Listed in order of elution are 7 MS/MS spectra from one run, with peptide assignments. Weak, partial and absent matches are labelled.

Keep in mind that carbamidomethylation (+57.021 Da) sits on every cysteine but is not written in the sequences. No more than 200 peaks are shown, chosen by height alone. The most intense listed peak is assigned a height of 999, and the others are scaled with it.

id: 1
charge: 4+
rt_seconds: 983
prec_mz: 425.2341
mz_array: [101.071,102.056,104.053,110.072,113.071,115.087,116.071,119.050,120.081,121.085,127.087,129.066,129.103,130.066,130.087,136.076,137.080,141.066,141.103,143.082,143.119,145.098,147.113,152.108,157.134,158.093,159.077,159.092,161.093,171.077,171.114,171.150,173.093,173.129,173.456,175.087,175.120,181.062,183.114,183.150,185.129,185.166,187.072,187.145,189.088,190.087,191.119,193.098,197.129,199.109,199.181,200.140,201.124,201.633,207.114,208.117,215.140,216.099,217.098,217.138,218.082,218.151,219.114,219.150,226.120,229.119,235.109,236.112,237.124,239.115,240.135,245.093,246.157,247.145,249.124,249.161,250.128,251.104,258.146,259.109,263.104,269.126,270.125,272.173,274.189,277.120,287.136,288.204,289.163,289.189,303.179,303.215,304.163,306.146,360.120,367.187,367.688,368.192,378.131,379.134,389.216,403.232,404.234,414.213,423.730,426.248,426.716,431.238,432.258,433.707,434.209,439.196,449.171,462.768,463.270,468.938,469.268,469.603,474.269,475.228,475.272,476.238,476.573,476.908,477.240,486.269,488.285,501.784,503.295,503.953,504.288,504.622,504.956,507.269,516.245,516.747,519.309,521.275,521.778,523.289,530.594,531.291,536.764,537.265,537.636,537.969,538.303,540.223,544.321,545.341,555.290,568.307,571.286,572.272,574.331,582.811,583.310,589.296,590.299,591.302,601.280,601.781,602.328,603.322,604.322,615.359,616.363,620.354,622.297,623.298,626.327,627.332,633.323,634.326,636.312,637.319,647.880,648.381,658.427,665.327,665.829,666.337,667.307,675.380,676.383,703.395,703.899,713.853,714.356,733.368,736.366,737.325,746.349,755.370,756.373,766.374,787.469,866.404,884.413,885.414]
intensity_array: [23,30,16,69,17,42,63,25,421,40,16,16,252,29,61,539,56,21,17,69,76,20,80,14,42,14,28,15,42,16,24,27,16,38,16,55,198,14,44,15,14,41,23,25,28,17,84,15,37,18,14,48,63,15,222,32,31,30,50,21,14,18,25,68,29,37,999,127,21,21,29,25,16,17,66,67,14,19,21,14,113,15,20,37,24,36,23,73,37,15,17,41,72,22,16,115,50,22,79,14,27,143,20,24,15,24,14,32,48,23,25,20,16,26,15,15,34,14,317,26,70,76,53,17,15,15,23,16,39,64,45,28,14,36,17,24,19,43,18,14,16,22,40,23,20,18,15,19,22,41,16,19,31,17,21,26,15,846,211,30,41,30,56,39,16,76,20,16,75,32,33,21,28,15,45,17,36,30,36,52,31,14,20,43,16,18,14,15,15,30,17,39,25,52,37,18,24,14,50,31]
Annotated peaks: y1 (175.12); y2 (303.22); y3 (432.26); y4 (545.34); y5 (658.43); y6 (787.47); y7 2+ (462.77); y8 2+ (519.31); y10 2+ (647.88); y12 3+ (503.95); y13 3+ (537.64); b2 (189.09); y1-NH3 (158.09); y11-NH3 2+ (703.40); b2-H2O (171.08); a2 (161.09); imm Q (101.07); imm E (102.06); imm H (110.07); y7 2+ M+1 (463.27); y12 3+ M+1 (504.29); y12 3+ M+2 (504.62); y12 3+ M+3 (504.96); y13 3+ M+1 (537.97); y13 3+ M+2 (538.30); y10 2+ M+1 (648.38); y11-NH3 2+ M+1 (703.90)
Match: STSQEKIHELIEKR [fairly confident, 90%]
Explained intensity: 10%

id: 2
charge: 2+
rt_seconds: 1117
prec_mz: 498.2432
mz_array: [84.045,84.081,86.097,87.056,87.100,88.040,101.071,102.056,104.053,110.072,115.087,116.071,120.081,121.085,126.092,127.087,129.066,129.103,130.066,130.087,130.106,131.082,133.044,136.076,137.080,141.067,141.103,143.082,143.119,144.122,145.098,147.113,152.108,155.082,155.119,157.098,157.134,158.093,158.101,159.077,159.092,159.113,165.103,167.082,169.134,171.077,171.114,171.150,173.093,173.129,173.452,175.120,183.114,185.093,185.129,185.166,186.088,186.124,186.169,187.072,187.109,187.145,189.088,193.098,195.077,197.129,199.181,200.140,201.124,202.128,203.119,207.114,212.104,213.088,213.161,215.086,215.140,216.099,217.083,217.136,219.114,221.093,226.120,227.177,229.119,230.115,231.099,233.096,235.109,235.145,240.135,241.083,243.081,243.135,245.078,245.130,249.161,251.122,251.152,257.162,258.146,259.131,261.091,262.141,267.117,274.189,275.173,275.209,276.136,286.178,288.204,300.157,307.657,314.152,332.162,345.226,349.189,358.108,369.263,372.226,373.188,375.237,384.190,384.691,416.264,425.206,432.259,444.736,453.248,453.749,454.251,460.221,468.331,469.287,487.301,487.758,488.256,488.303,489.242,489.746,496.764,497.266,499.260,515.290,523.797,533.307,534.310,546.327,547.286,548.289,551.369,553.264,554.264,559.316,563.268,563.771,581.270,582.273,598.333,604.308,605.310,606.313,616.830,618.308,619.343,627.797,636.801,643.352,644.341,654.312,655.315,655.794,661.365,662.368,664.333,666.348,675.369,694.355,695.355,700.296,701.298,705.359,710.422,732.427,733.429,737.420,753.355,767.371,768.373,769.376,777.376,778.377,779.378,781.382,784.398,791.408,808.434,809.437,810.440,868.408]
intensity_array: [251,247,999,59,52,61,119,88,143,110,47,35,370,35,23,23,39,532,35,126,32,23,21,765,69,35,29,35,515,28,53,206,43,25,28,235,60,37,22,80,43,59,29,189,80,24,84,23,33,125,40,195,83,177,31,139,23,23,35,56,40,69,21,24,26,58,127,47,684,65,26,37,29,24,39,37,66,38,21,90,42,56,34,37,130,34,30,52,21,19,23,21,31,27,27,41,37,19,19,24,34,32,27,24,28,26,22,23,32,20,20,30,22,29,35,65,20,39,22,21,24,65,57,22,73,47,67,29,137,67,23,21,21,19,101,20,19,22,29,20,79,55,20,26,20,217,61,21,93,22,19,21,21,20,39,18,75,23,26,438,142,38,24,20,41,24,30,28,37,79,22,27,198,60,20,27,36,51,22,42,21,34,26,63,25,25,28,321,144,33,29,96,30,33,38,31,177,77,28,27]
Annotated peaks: y1 (175.12); y2 (274.19); y3 (375.24); y5 (547.29); y6 (604.31); y7 (767.37); y7 2+ (384.19); b2 (229.12); y1-NH3 (158.09); y2-NH3 (257.16); a1 (88.04); a2 (201.12); parent-H2O 2+ (489.24); imm L/I (86.10); imm Y (136.08); imm L/I M+1 (87.10); imm Y M+1 (137.08); a2 M+1 (202.13); y7 2+ M+1 (384.69); parent-H2O 2+ M+1 (489.75); y5 M+1 (548.29); y6 M+1 (605.31); y6 M+2 (606.31); y7 M+1 (768.37); y7 M+2 (769.38)
Match: DLYGGDTVR [leaning, 70%]; or another sequence or form [doubtful, 30%]
Probable co-eluting peptide: SPFQTSGIR (2+, m/z 496.76): b2 (185.09); y2 (288.20); b3 (332.16); y3 (345.23); y4 (432.26); b4 (460.22); y5 (533.31); y6 (661.37); y7 (808.43)

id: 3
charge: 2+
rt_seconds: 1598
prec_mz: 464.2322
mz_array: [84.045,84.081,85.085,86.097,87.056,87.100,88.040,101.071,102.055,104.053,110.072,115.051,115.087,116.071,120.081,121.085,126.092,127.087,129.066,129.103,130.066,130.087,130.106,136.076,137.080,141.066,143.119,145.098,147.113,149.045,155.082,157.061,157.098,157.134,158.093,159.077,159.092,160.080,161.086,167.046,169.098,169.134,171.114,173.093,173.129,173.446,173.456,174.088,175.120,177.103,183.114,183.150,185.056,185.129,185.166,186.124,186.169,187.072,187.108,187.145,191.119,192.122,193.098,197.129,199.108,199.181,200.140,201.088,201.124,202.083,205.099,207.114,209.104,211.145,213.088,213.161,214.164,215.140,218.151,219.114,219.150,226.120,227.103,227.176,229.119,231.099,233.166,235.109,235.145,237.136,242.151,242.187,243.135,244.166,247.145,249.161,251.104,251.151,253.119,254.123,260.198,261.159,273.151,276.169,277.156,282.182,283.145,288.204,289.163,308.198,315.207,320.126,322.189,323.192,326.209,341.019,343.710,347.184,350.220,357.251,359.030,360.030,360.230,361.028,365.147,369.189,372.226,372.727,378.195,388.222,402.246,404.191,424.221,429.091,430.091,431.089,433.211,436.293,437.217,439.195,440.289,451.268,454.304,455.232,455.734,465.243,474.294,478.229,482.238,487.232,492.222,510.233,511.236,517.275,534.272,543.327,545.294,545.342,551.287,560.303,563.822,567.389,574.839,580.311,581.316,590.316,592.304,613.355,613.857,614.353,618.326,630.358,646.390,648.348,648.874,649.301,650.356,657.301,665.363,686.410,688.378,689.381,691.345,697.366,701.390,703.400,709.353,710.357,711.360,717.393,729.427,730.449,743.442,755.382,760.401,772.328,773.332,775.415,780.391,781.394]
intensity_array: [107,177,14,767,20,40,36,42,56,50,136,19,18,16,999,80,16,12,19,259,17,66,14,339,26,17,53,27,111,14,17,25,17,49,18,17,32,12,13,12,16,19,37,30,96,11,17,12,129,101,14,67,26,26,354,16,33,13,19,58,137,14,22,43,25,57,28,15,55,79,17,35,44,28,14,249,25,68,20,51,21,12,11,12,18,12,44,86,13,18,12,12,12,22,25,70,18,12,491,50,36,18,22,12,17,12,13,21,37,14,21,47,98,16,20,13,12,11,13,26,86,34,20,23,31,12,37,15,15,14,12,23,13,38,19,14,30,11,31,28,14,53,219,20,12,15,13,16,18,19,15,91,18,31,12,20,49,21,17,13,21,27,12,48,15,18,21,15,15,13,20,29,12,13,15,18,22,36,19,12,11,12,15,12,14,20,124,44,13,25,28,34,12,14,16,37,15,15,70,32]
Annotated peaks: y1 (175.12); y2 (288.20); y3 (451.27); y4 (580.31); y5 (709.35); y6 (780.39); b2 (219.11); y1-NH3 (158.09); y5-H2O (691.35); a2 (191.12); parent-H2O 2+ (455.23); imm E-H2O (84.05); imm L/I (86.10); imm E (102.06); imm F (120.08); imm Y (136.08); imm L/I M+1 (87.10); imm F M+1 (121.09); imm Y M+1 (137.08); a2 M+1 (192.12); parent-H2O 2+ M+1 (455.73); y4 M+1 (581.32); y5 M+1 (710.36); y5 M+2 (711.36); y6 M+1 (781.39)
Match: FAEEYLR [fairly confident, 85%]; or another sequence or form [doubtful, 15%]
Explained intensity: 34%

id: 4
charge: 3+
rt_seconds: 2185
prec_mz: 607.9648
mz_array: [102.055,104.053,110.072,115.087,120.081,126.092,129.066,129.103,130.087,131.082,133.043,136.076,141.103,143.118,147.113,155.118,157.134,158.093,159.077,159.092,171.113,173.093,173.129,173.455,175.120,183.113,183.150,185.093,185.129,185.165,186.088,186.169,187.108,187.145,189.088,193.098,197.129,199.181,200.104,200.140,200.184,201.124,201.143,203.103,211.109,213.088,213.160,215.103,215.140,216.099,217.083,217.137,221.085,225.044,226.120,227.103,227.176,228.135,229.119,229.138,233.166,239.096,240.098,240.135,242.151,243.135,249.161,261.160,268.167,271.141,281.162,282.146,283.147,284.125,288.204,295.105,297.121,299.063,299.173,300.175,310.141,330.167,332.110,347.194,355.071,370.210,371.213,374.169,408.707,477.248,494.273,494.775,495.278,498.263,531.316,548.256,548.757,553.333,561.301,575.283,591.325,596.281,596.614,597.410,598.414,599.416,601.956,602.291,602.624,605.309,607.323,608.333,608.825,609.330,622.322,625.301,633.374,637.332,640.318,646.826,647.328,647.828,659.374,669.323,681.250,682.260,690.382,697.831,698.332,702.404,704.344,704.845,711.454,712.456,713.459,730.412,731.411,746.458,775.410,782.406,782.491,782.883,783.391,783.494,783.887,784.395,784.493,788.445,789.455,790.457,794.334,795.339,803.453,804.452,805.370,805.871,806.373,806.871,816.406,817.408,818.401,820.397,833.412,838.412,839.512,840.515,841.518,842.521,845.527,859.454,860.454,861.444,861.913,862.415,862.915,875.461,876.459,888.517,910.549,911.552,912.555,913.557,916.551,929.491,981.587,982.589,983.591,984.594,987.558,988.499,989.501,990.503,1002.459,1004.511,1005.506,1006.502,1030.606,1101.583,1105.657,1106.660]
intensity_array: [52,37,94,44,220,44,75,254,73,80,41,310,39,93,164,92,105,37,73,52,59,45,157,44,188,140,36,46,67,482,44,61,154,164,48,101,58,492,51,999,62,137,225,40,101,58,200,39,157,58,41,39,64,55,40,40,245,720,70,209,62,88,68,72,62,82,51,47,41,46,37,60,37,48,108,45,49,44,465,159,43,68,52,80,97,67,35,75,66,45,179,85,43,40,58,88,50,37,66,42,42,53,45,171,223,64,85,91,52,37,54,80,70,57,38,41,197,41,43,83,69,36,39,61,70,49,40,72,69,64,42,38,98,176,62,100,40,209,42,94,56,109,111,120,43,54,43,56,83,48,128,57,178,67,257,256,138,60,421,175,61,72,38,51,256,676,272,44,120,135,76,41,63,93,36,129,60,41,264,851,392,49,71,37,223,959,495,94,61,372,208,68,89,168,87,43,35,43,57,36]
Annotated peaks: y1 (175.12); y7 (816.41); y7 2+ (408.71); y8 (929.49); y11 2+ (646.83); y12 2+ (704.34); y14 2+ (805.37); y15 2+ (861.91); b2 (213.16); y1-NH3 (158.09); a2 (185.17); imm E (102.06); imm H (110.07); imm C(cam) (133.04); a2 M+1 (186.17); y11 2+ M+1 (647.33); y11 2+ M+2 (647.83); y12 2+ M+1 (704.85); y14 2+ M+1 (805.87); y14 2+ M+2 (806.37); y14 2+ M+3 (806.87); y7 M+1 (817.41); y15 2+ M+1 (862.42); y15 2+ M+2 (862.92)
Match: VLSDDPEHIPGEVCVR [leaning, 65%]; or another sequence or form [doubtful, 35%]

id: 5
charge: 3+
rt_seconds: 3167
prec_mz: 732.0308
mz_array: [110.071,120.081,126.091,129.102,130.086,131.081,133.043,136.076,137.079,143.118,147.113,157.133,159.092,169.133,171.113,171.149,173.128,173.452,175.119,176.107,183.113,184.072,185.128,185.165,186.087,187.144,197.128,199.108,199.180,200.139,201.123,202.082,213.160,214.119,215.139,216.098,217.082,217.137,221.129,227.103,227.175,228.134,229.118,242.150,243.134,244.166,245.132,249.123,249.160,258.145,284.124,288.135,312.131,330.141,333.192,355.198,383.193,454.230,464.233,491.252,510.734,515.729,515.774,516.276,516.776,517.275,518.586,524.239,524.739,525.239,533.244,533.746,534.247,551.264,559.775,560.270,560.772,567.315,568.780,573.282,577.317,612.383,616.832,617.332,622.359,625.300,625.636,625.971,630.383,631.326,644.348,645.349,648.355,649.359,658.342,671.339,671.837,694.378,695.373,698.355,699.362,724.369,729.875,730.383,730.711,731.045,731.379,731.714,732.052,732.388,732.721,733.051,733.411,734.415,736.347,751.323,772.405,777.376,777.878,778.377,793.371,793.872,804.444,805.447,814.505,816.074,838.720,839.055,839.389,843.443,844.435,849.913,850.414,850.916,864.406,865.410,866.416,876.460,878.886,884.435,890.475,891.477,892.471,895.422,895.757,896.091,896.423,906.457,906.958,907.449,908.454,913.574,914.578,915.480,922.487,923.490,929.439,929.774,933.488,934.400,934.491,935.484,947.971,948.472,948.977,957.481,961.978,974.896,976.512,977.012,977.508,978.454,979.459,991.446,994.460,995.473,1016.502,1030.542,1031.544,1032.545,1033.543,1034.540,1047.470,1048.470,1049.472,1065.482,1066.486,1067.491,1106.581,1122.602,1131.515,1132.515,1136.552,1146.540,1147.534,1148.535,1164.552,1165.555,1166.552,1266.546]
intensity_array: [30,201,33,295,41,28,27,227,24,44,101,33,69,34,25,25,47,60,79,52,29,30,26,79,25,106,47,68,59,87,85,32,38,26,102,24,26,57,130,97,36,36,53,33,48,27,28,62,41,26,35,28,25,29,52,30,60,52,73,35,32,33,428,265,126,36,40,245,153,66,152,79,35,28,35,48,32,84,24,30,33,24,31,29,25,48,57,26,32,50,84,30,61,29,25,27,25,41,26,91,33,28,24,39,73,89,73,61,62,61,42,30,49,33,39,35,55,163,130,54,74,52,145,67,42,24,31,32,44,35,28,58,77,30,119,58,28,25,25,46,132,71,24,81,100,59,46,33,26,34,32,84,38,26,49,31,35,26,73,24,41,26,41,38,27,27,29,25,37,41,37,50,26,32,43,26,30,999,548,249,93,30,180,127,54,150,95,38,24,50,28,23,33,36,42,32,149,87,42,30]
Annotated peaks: nothing assigned
Match: unknown

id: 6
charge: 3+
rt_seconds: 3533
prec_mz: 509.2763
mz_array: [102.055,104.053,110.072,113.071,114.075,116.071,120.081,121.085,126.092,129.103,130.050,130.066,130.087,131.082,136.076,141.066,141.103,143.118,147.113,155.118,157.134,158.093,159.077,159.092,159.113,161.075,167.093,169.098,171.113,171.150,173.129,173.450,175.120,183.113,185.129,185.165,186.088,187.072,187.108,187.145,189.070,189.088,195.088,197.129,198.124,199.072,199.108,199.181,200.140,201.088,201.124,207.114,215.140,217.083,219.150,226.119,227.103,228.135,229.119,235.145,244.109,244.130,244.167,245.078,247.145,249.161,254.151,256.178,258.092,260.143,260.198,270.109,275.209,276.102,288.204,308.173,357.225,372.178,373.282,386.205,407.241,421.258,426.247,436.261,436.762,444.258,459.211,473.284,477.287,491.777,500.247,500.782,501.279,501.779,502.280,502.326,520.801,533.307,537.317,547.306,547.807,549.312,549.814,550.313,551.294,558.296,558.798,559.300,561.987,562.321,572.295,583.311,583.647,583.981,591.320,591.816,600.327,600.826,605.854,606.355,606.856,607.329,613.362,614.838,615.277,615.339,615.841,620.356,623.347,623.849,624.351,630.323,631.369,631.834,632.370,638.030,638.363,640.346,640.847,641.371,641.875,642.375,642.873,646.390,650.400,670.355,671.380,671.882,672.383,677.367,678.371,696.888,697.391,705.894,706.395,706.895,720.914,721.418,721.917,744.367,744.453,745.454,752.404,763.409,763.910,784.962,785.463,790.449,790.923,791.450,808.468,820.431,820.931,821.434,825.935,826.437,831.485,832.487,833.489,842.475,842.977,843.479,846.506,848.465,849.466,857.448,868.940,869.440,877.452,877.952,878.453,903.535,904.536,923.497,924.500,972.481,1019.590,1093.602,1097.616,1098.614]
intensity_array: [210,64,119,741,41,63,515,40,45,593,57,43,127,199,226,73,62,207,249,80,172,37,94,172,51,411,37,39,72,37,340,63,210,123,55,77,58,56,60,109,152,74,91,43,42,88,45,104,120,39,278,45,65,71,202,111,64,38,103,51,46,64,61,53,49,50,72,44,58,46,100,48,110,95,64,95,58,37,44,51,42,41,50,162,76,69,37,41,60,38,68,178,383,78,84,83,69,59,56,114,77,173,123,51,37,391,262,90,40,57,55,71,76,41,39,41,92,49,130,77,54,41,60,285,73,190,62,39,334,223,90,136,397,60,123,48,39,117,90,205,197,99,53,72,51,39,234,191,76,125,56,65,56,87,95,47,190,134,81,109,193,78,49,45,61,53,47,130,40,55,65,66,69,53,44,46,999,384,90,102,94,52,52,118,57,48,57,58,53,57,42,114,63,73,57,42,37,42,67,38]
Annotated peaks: y1 (175.12); y4 (537.32); y5 (650.40); y7 (808.47); y8 (923.50); y10 (1093.60); y10 2+ (547.31); y11 2+ (640.35); b2 (247.15); y1-NH3 (158.09); y11-NH3 2+ (631.83); a2 (219.15); parent 2+ (763.41); imm F (120.08); imm Y (136.08); imm W (159.09); imm F M+1 (121.09); y10 2+ M+1 (547.81); y11 2+ M+1 (640.85); parent 2+ M+1 (763.91); y8 M+1 (924.50)
Match: VFWGLDASLAYKR [tentative, 60%]; or another sequence or form [tentative, 40%]

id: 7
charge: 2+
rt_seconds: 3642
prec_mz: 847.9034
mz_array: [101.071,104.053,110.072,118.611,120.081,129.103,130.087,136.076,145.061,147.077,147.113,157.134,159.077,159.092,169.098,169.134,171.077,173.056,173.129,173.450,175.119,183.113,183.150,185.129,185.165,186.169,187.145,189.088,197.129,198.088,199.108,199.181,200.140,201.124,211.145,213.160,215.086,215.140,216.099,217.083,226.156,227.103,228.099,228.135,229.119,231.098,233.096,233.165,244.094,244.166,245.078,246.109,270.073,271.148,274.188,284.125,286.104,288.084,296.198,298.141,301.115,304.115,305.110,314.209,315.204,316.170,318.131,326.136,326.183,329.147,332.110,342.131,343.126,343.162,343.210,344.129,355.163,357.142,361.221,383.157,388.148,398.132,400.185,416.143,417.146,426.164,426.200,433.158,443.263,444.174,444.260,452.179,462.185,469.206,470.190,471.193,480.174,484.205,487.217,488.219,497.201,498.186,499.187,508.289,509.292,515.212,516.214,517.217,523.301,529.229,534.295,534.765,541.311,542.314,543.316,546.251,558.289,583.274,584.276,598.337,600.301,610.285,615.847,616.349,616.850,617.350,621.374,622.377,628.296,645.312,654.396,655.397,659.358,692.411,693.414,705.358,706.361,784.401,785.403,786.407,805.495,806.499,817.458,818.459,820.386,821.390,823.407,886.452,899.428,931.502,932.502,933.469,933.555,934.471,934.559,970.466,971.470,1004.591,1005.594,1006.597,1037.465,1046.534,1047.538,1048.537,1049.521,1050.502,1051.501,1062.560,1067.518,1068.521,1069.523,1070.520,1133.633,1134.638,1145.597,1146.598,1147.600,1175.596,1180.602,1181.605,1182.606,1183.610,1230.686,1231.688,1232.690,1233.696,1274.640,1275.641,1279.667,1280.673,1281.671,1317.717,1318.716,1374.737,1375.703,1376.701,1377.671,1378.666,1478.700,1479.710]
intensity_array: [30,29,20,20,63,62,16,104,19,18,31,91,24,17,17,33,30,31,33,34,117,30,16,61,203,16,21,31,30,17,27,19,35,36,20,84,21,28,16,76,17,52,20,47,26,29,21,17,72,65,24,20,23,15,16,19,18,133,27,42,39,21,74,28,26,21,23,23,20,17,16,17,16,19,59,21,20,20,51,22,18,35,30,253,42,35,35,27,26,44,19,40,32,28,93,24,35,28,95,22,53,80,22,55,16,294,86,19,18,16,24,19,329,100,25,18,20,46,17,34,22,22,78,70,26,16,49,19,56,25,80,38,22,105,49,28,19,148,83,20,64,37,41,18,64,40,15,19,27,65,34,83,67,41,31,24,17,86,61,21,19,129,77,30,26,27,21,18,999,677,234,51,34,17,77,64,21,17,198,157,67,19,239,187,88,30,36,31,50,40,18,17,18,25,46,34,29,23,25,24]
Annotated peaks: nothing assigned
Match: no peptide assigned

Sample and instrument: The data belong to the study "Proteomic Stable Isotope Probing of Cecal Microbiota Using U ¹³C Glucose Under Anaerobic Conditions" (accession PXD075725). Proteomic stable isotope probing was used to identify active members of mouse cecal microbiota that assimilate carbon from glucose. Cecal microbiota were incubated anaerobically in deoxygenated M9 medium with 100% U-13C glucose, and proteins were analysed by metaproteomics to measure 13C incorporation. Sample conditions: organism: mouse cecal microbiota; treatment: 100% U-13C glucose labelling; medium: deoxygenated M9 medium with 0.3 g/L sodium thioglycolate; setting: anaerobic incubation. Digestion of the proteins employed trypsin. Instrument and fragmentation method: Orbitrap Fusion Lumos, HCD.